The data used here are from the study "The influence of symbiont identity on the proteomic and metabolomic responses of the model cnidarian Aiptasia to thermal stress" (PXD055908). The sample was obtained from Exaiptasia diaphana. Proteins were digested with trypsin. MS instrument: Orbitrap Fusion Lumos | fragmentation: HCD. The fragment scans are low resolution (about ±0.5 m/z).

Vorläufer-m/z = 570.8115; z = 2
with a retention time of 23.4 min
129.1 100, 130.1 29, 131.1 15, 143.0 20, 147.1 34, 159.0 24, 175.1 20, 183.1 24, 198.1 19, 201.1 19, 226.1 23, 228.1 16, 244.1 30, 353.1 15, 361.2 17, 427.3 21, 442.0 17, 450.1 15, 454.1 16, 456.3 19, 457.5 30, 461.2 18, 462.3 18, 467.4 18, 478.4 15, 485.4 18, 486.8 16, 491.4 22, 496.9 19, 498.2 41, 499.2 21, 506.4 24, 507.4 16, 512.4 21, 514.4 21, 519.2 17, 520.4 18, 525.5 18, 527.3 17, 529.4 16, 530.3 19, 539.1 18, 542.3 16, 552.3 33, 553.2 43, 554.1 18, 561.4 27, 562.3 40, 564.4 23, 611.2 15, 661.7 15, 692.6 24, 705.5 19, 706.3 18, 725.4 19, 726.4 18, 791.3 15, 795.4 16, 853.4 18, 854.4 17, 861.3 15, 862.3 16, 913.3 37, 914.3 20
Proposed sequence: LNSTNLHVSR [firm]
Modified residues: none; Elemental formula: C47H81N17O16; Theoretical neutral mass: 1139.6047 Da; Precursor error: +3.3 ppm; Intensity explained: 18%; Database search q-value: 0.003; Source protein: Uncharacterized protein (A0A913WWD4); Residues: 1193-1202; Order not fixed by the main ion series: S3-T4, V8-S9
Peaks accounted for: {"175.1": "y1", "228.1": "b2", "361.2": "y3", "498.2": "y4", "514.4": "y9²⁺", "530.3": "b5", "611.2": "y5", "725.4": "y6", "861.3": "b8-H2O", "862.3": "b8-NH3", "913.3": "y8", "914.3": "y8 M+1"}